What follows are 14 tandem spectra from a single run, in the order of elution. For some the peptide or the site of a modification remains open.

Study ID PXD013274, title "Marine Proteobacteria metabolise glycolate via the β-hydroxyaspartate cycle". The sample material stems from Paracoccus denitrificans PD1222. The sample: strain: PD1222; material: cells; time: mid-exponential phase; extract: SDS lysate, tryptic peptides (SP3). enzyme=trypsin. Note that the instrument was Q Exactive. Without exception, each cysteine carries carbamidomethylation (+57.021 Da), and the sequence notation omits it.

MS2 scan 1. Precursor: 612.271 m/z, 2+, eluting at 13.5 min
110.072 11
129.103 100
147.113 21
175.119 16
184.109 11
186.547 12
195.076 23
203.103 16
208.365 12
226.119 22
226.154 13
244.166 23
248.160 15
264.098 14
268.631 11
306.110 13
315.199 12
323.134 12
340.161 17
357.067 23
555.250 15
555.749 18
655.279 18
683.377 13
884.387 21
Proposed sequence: NPQTQEM(ox)MTK
Posterior probability: 0.75
Close rivals: anything else - 0.25
Precursor neutral mass: 1222.527 Da
Assigned peaks:
ion	m/z
y1	147.113
y2	248.160
y5	655.279
y7	884.387
y9 2+	555.250
b3	340.161
y1-H2O	129.103
b2-NH3	195.076
b3-NH3	323.134
a2	184.109
y9 2+ M+1	555.749

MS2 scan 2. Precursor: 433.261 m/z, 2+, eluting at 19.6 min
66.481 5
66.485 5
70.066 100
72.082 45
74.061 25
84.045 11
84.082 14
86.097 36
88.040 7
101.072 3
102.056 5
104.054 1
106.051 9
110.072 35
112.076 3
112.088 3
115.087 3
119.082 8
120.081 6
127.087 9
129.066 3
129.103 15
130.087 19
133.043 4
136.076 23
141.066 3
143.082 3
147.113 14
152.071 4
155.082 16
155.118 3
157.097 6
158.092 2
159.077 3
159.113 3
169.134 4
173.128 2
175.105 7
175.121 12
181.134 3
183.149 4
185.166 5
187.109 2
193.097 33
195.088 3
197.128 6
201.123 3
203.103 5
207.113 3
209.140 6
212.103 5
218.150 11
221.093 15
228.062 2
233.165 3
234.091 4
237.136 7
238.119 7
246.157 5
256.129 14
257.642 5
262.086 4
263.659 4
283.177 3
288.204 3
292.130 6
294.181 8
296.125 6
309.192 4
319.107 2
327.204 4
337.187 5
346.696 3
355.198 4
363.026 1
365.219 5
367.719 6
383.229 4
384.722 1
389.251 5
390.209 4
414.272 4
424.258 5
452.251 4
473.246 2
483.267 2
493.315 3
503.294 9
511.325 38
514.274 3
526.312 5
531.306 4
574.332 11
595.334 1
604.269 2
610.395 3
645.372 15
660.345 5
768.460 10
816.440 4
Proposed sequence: PGTVPPVAK
Posterior probability: 0.90
Formula: C40H68N10O11
Precursor neutral mass: 864.507 Da
Assigned peaks:
ion	m/z
y1	147.113
y2	218.150
y4	414.272
y5	511.325
y6	610.395
y8	768.460
b2	155.082
b3	256.129
b4	355.198
b5	452.251
y1-H2O	129.103
y1-NH3	130.087
y2-NH3	201.123
b3-H2O	238.119
b4-H2O	337.187
a2	127.087
a4	327.204
parent-H2O 2+	424.258
int VPP	294.181
int PPVA	365.219
immonium P	70.066
immonium V	72.082
immonium T	74.061
immonium K-NH3	84.082
Likely also present: GYAALQSR (2+, m/z 433.23): y1 175.121, b2 221.093, b3 292.130, y3 390.209, y4 503.294, y5 574.332, y6 645.372

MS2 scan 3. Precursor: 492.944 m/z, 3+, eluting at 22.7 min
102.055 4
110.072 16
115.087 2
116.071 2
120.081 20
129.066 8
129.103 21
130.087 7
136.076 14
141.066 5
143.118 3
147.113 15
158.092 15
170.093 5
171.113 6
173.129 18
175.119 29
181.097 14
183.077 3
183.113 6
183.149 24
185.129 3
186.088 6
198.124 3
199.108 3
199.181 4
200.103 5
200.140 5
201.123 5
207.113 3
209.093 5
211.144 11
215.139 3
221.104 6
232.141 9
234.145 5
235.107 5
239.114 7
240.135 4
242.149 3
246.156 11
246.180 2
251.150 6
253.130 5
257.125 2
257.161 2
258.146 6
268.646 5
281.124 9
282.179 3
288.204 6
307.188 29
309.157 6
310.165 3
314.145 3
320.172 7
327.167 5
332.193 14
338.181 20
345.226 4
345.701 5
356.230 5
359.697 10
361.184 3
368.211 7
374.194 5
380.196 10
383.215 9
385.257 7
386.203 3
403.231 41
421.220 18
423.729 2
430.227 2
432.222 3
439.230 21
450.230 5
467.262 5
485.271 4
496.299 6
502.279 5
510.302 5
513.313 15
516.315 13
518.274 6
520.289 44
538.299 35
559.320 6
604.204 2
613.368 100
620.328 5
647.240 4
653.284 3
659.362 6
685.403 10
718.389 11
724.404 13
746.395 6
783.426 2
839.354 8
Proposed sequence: TVHTVPTQPIAGQK
Posterior probability: 0.90
Formula: C65H109N19O20
Precursor neutral mass: 1475.810 Da
Assigned peaks:
ion	m/z
y1	147.113
y3	332.193
y4	403.231
y5	516.315
y6	613.368
y6 2+	307.188
b2	201.123
b3	338.181
b4	439.230
b5	538.299
y1-H2O	129.103
y1-NH3	130.087
y2-H2O	257.161
y2-NH3	258.146
y4-NH3	386.203
y7-NH3	724.404
b2-H2O	183.113
b3-H2O	320.172
b4-H2O	421.220
b5-H2O	520.289
b7-H2O	718.389
b7-H2O 2+	359.697
b8-H2O 2+	423.729
a2	173.129
a5	510.302
int AG	129.066
int GQ-CO	158.092
int PT-CO	171.113
int PT-H2O	181.097
int PI-CO	183.149
int IA	185.129
int GQ	186.088
int PT	199.108
int PI	211.144
int HT-H2O	221.104
int HT	239.114
int IAG	242.149
int AGQ	257.125
int PIA	282.179
int PTQ-H2O	309.157
int PTQ	327.167
int PIAGQ	467.262
immonium H	110.072

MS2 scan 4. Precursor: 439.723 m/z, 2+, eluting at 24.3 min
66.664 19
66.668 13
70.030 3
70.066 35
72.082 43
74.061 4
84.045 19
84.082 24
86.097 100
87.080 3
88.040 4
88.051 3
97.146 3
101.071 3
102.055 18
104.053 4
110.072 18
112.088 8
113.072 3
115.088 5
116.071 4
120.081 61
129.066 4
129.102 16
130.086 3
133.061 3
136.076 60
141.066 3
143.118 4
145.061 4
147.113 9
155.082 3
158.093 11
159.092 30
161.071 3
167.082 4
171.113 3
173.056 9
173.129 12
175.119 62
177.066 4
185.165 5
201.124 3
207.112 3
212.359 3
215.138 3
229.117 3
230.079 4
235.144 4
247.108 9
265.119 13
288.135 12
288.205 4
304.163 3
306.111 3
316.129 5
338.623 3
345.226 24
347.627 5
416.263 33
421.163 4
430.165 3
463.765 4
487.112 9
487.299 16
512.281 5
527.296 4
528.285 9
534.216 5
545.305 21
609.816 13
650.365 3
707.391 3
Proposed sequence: AFDAEGLR
Posterior probability: 0.40
Close rivals: anything else - 0.60
Precursor neutral mass: 877.431 Da
Assigned peaks:
ion	m/z
y1	175.119
y2	288.205
y3	345.226
y5	545.305
b5	534.216
y1-NH3	158.093
y5-H2O	527.296
b3-H2O	316.129
immonium E-H2O	84.045
immonium L/I	86.097
immonium D	88.040
immonium E	102.055
immonium R-NH3	112.088
immonium F	120.081

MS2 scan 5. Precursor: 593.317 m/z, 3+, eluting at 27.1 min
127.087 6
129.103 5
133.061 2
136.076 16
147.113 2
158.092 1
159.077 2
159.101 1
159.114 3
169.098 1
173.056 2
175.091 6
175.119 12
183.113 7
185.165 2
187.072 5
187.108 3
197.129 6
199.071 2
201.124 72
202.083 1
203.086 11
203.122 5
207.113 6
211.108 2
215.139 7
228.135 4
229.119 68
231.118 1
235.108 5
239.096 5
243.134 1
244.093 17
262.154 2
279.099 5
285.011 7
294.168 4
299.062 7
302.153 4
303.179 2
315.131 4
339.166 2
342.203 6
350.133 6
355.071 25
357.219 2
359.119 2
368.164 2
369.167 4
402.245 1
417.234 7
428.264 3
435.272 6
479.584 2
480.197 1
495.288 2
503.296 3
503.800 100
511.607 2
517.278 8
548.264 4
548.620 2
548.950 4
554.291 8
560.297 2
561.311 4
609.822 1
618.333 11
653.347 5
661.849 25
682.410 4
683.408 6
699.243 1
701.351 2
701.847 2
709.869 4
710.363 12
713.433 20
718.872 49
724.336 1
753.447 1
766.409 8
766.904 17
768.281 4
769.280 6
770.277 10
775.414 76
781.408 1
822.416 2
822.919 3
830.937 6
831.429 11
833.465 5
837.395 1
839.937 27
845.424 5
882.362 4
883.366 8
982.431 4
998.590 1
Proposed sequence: VELNSNDHRPLTVAGR
Posterior probability: 0.90
Formula: C74H124N26O25
Precursor neutral mass: 1776.929 Da
Assigned peaks:
ion	m/z
y1	175.119
y3	303.179
y4	402.245
y5	503.296
y7	713.433
y7 2+	357.219
y8 2+	435.272
y9 2+	503.800
y10 2+	561.311
y11 2+	618.333
y12 2+	661.849
y13 2+	718.872
y13 3+	479.584
y14 2+	775.414
y14 3+	517.278
y15 2+	839.937
y15 3+	560.297
b2	229.119
b3	342.203
y1-NH3	158.092
y9-NH3 2+	495.288
y11-NH3 2+	609.822
y12-NH3 2+	653.347
y13-H2O 2+	709.869
y13-NH3 2+	710.363
y14-H2O 2+	766.409
y14-NH3 2+	766.904
y15-H2O 2+	830.937
y15-NH3 2+	831.429
b2-H2O	211.108
a2	201.124
int LT-H2O	197.129
int NS	202.083
int LT	215.139
int LN	228.135
int EL	243.134
int HR	294.168

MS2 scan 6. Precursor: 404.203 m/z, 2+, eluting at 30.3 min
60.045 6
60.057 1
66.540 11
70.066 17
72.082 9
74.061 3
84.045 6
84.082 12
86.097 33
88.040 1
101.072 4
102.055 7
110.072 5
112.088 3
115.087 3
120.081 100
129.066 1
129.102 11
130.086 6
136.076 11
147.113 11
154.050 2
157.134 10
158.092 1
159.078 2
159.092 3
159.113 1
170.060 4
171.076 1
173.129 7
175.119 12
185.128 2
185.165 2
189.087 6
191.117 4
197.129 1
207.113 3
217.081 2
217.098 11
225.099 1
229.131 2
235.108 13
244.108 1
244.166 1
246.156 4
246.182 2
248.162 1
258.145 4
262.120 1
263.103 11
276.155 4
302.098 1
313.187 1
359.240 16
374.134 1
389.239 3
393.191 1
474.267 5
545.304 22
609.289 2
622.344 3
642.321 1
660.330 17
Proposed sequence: FDADLAR
Posterior probability: 0.98
Formula: C35H54N10O12
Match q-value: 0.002
Precursor neutral mass: 806.391 Da
Assigned peaks:
ion	m/z
y1	175.119
y2	246.156
y3	359.240
y4	474.267
y5	545.304
y6	660.330
b2	263.103
y1-NH3	158.092
y2-NH3	229.131
y6-H2O	642.321
a2	235.108
int LA-CO	157.134
int LA	185.128
int DAD	302.098
immonium L/I	86.097
immonium D	88.040
immonium R-NH3	112.088
immonium F	120.081

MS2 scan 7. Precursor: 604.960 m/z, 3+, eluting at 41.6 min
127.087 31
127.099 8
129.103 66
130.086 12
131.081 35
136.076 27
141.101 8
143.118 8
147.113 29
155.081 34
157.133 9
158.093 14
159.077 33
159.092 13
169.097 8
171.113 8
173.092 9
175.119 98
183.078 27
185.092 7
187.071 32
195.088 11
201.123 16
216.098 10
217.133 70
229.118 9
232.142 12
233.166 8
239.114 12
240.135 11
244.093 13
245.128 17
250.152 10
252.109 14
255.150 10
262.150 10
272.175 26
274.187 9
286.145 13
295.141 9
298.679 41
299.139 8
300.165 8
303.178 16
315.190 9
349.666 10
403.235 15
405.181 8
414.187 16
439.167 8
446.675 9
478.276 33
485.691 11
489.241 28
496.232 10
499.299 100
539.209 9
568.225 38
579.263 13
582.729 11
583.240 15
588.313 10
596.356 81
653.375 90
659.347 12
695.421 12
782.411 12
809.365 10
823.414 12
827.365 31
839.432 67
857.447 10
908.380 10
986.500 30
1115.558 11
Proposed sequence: PFGGHTTEFGEGPPVQR
Posterior probability: 0.90
Formula: C81H117N23O25
Precursor neutral mass: 1811.858 Da
Assigned peaks:
ion	m/z
y1	175.119
y2	303.178
y4	499.299
y4 2+	250.152
y5	596.356
y5 2+	298.679
y6	653.375
y7	782.411
y8	839.432
y9	986.500
y10	1115.558
b2	245.128
b5	496.232
b6 2+	299.139
b7 2+	349.666
b8	827.365
b8 2+	414.187
y1-NH3	158.093
b6-H2O	579.263
b8-H2O	809.365
b8-H2O 2+	405.181
a2	217.133
int GP-CO	127.087
int GP	155.081
int GE-CO	159.077
int GE	187.071
int GH	195.088
int HT	239.114
int GEG	244.093
int GGH	252.109

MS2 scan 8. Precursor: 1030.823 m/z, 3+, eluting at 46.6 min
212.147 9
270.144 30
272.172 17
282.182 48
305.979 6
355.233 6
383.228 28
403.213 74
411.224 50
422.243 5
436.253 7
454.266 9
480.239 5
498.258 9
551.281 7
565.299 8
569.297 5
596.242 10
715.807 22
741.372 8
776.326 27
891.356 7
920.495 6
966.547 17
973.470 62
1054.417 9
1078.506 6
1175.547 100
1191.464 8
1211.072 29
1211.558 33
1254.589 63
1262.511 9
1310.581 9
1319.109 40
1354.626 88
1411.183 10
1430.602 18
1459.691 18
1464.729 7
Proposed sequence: TAPIAESAPVSRPQPSAPAAHYDEEDMPR
Posterior probability: 0.90
Formula: C132H204N38O46S
Precursor neutral mass: 3089.447 Da
Assigned peaks:
ion	m/z
y2	272.172
y3	403.213
y6	776.326
y7	891.356
y8	1054.417
y9	1191.464
y9 2+	596.242
y10	1262.511
y12	1430.602
y12 2+	715.807
y21 2+	1175.547
y22 2+	1211.072
y23 2+	1254.589
y24 2+	1319.109
y25 2+	1354.626
y26 2+	1411.183
y27 2+	1459.691
y27 3+	973.470
b3	270.144
b4	383.228
b5	454.266
b8	741.372
y24-NH3 2+	1310.581
b5-H2O	436.253
b6-H2O	565.299
a4	355.233
int API	282.182
int PIAE	411.224
int PIAES	498.258
int PIAESA	569.297

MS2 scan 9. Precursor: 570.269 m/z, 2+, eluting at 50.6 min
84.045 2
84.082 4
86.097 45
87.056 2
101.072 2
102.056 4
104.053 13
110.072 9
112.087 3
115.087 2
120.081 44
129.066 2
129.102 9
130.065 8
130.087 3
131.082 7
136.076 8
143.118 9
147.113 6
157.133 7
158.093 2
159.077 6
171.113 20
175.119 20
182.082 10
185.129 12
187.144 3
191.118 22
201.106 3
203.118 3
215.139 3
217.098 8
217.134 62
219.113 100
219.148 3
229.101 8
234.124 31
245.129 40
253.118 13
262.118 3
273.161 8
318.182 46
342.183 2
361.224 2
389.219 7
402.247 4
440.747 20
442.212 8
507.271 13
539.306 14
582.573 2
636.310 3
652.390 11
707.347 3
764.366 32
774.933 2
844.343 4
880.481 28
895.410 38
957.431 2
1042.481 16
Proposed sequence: PFMGAEGGFAR
Posterior probability: 0.90
Formula: C51H74N14O14S
Precursor neutral mass: 1138.523 Da
Assigned peaks:
ion	m/z
y1	175.119
y5	507.271
y6	636.310
y7	707.347
y8	764.366
y9	895.410
y10	1042.481
b2	245.129
y1-NH3	158.093
a2	217.134
int GGF	262.118
immonium E-H2O	84.045
immonium E	102.056
immonium M	104.053
immonium R-NH3	112.087
immonium F	120.081

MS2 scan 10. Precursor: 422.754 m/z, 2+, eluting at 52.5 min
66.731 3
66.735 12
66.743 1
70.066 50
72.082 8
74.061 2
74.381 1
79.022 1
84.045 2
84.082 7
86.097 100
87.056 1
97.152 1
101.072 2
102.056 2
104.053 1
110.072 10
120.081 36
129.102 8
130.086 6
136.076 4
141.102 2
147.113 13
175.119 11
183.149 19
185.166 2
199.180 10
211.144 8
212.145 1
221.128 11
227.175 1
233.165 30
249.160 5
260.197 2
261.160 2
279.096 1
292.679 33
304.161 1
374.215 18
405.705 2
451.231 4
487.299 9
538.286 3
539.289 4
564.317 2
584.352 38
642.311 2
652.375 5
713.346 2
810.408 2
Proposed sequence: LFPLAQR
Posterior probability: 0.35
Close rivals: anything else - 0.65
Precursor neutral mass: 843.493 Da
Assigned peaks:
ion	m/z
y1	175.119
y3	374.215
y4	487.299
y5	584.352
y5 2+	292.679
b2	261.160
a2	233.165
int PL-CO	183.149
int PL	211.144
immonium P	70.066
immonium Q-NH3	84.045
immonium L/I	86.097
immonium Q	101.072
immonium F	120.081

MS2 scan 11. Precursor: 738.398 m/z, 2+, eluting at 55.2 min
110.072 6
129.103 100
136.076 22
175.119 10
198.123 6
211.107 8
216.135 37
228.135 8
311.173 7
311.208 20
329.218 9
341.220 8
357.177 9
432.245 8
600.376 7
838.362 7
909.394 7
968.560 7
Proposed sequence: SKLASLQNAMKEVG
Posterior probability: 0.90
Formula: C62H110N18O21S
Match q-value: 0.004
Precursor neutral mass: 1474.781 Da
Assigned peaks:
ion	m/z
y4	432.245
b2	216.135
b3	329.218
b6	600.376
b2-H2O	198.123
b3-H2O	311.208

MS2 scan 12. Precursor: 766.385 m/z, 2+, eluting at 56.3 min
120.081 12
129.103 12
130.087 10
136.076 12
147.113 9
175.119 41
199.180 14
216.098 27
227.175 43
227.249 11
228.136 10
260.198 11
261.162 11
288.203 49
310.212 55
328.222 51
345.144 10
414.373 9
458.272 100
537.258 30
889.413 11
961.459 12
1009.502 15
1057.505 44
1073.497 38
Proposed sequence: ILTMPANAM(ox)DPSVR
Posterior probability: 0.75
Close rivals: ILTM(ox)PANAMDPSVR - 0.15
The site of the modification is ambiguous.
Precursor neutral mass: 1530.755 Da
Assigned peaks under the best match:
ion	m/z
y1	175.119
y4	458.272
y10	1073.497
y10 2+	537.258
b2	227.175
b3	328.222
y10-CH4SO	1009.502
b3-H2O	310.212
a2	199.180

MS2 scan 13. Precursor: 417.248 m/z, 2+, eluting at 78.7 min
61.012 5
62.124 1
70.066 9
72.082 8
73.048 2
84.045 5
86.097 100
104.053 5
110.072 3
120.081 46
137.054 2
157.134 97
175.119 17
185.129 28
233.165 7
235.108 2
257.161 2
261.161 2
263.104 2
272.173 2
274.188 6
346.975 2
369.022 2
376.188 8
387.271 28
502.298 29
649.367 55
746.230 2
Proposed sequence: not identified
Precursor neutral mass: 832.481 Da

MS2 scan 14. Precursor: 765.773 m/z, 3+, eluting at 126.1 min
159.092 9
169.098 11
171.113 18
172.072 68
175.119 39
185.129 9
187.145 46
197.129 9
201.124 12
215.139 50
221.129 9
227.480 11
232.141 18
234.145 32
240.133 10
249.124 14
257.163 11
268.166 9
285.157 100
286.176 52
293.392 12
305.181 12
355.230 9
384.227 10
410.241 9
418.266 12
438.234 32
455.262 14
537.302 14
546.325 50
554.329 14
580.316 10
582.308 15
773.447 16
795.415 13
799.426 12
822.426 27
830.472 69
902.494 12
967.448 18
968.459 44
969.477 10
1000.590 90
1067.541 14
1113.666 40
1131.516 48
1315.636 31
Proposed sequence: GNLVAVVSNGTAVLGLGNIGALASK
Posterior probability: 0.90
Formula: C100H175N29O32
Precursor neutral mass: 2294.297 Da
Assigned peaks:
ion	m/z
y2	234.145
y3	305.181
y4	418.266
y6	546.325
y8	773.447
y9	830.472
y11	1000.590
y12	1113.666
b2	172.072
b3	285.157
b4	384.227
b5	455.262
b6	554.329
y4-NH3 2+	201.124
b5-NH3	438.234
b6-NH3	537.302
a3	257.163
int VA	171.113
int AL	185.129
int VVS-H2O	268.166
int VVS	286.176